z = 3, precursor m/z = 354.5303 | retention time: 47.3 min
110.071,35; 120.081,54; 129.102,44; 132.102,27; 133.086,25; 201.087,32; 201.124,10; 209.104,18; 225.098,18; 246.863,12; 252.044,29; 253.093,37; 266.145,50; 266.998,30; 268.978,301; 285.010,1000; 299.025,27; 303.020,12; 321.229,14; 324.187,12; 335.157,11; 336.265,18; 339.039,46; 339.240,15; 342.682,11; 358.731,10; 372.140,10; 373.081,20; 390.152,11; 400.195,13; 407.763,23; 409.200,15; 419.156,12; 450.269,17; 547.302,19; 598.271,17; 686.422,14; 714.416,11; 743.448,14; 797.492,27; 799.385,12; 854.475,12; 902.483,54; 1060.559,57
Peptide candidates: {"DHHGEKLLL": 0.90}
Modifications: none
Chemical formula: C47H76N14O14
Mass error: +2.4 ppm
Bonds covered: 4 of 8
Protein: E3 ubiquitin-protein ligase TRIM34 (TRIM34, Q9BYJ4)
Taxon: Homo sapiens
Order not fixed by the main ion series: D1-H2, G4-L7
Fragment annotation: 132.102 (y_1), 253.093 (b_2), 390.152 (b_3), 409.200 (b_7++), 372.140 (b_3-H2O), 799.385 (b_7-H2O), 400.195 (b_7-H2O++), 225.098 (a_2), 110.071 (Imm-H)

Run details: Sample from Homo sapiens. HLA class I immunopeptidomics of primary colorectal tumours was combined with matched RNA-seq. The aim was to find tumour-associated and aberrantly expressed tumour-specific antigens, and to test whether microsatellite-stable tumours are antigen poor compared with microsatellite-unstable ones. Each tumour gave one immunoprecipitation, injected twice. Enzyme: none (no digestion step). The peptides were measured on Orbitrap Ascend.